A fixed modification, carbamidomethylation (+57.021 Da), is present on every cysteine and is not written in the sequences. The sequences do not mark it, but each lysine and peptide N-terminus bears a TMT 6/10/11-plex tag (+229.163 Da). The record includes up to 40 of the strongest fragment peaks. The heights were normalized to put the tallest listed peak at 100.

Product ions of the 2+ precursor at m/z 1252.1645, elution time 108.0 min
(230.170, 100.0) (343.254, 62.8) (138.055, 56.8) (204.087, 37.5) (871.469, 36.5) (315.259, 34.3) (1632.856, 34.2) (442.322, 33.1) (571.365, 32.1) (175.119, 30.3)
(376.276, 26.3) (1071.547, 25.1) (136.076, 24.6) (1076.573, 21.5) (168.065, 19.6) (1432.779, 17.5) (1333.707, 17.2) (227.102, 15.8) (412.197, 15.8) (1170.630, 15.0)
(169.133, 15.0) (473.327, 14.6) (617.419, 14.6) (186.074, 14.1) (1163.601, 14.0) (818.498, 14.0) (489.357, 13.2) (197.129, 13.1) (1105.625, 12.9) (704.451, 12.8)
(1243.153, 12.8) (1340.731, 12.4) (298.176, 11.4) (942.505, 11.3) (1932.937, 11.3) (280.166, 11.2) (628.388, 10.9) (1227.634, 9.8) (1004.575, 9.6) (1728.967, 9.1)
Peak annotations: 175.119 (y1+); 1076.573 (y8+); 1163.601 (y9+); 1333.707 (y11+); 1432.779 (y12+); 1632.856 (y14+); 1932.937 (y17+); 343.254 (b1+); 442.322 (b2+); 571.365 (b3+); 628.388 (b4+); 871.469 (b6+); 942.505 (b7+); 1071.547 (b8+); 1170.630 (b9+); 1227.634 (b10+); 1340.731 (b11+); 315.259 (a1+); 1243.153 (p-H2O++); 280.166 (internal LSP-H2O); 298.176 (internal LSP); 412.197 (internal PWQ); 230.170 (whole tag)
ID: IVEGQDAEVGLSPWQVMLFR
ID confidence: 99%
Other candidates: nothing close
Mods: only the fixed ones
Molecular formula: C111[13C]4H180N27[15N]O32S
Matched intensity: 64%
Protein match: Prothrombin (F2, P00735)
Precursor neutral mass: 2502.314 Da
Order not fixed by the main ion series: Q5-D6, P13-F19

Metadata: Sample: Bos taurus. Recorded for this sample: material: serum; time: 12-24 h after calving; mixed groups: retained placenta and physiologic puerperium samples plus pooled internal standard. Proteins were digested with trypsin. Acquisition instrument: Q Exactive.